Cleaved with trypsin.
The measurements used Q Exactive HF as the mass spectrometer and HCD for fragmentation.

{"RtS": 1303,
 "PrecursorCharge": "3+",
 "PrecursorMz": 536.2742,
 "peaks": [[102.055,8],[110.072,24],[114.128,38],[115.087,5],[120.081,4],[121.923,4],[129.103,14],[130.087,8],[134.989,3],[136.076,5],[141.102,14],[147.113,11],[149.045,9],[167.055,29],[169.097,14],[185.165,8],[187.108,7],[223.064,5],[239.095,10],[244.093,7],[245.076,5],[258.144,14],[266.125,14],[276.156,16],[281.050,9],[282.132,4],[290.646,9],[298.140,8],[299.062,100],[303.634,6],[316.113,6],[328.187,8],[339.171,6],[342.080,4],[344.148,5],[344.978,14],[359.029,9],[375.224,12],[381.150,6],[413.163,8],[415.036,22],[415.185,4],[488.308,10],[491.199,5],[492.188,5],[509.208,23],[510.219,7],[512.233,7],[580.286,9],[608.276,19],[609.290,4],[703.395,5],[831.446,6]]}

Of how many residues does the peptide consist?
Its length is 15 residues.

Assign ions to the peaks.
110.07 (Imm-H) | 509.21 (b5) | 608.28 (b6) | 276.16 (y2) | 258.14 (y2-H2O) | 266.13 (b3) | 129.10 (y1-H2O) | 375.22 (y3) | 147.11 (y1) | 488.31 (y4) | 580.29 (a6) | 328.19 (internal DVI) | 130.09 (y1-NH3) | 413.16 (internal PAED) | 102.06 (Imm-E) | 298.14 (internal PAE) | 512.23 (internal PAEDV) | 831.45 (y7) | 381.15 (internal HQD) | 316.11 (internal AED) | 492.19 (b5-NH3) | 491.20 (b5-H2O) | 415.19 (internal AEDV)

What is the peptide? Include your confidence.
1. AGHQDVPAEDVIVEK | highly likely
2. AGHQDVPADDVIIEK | less likely
More than one peptide fits the precursor and some of the fragments.

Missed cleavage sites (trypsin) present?
None.